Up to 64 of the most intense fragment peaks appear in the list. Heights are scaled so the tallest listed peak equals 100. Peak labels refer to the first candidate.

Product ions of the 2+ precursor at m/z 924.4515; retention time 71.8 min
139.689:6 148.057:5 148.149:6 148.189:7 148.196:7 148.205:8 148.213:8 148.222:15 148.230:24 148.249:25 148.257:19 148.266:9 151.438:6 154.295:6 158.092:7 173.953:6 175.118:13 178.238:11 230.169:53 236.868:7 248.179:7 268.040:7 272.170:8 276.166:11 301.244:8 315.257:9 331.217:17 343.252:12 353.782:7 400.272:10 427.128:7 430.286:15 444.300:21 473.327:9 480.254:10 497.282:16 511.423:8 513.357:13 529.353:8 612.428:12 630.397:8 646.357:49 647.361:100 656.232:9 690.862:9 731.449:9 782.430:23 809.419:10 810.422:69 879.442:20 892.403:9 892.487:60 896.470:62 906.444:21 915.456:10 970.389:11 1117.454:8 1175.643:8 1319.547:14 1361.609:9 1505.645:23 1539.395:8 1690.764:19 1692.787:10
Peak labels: 175.118 is y1, 276.166 is y2, 970.389 is y9, 1117.454 is y10, 1319.547 is y12, 1505.645 is y14, 343.252 is b1, 430.286 is b2, 529.353 is b3, 630.397 is b4, 731.449 is b5, 158.092 is y1-NH3, 315.257 is a1, 915.456 is precursor-H2O++, 230.169 is tag ion
Top hit: [+229.1629]-LSVTTFSSSGSC[+57.0215]ETR (99%)
Modifications: a TMT 6/10/11-plex tag on the N-terminus and carbamidomethylation on C12 | Formula: C73[13C]4H127N20[15N]O29S | Theoretical neutral mass: 1846.8934 Da | Cleavages seen: 8 of 14 | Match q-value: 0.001 | Protein's organism: Felis catus | Stretches of unproven order: S7-E13

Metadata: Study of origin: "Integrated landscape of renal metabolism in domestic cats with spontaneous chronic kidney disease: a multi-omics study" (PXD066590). Derived from Felis catus. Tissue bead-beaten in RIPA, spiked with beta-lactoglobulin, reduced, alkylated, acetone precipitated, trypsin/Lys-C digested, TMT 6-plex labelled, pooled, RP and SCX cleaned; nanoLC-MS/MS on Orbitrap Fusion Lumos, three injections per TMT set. Conditions of this sample: material: kidney cortex. The peptides result from digestion with trypsin. The data come from Orbitrap Fusion Lumos.